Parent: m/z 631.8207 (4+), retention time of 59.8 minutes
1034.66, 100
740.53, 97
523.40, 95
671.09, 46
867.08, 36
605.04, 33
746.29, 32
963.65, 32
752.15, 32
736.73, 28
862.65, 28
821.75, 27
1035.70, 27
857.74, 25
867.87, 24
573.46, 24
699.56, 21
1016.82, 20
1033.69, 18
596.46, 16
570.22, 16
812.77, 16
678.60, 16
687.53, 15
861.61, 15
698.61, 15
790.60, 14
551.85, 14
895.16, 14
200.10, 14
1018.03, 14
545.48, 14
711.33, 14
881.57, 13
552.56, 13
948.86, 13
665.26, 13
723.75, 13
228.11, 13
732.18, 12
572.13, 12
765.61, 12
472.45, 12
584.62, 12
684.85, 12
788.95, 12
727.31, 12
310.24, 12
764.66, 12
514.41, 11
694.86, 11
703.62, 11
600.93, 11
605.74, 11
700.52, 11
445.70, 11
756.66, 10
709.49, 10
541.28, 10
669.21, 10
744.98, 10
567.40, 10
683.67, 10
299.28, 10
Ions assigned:
m/z 310.24: b5-H2O
m/z 472.45: y4
m/z 523.40: y9^2
m/z 573.46: y5
m/z 671.09: y18^3
m/z 687.53: y12^2
m/z 740.53: b16^2
m/z 752.15: y21^3
m/z 765.61: y13^2
m/z 788.95: b17^2
m/z 857.74: y15^2
m/z 895.16: b19^2
First choice: GGGVGADPAEALRPAC(+57.02)PPDYTLALR
Probability correct: 99%
PTMs: carbamidomethylation on C16 | Elemental formula: C109H174N32O35S | Precursor mass error: -0.1 ppm | Matched intensity: 30% | Bond coverage: 10 of 24 | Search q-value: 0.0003 | Measured neutral mass: 2523.254 Da | Residues whose order the peaks leave open: G1-V4, G5-D7, P8-E10, A11-L12, P14-C16, P18-D19, L22-R25

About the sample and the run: Protein digestion was performed with trypsin. Fragment m/z values are accurate only to about 0.5.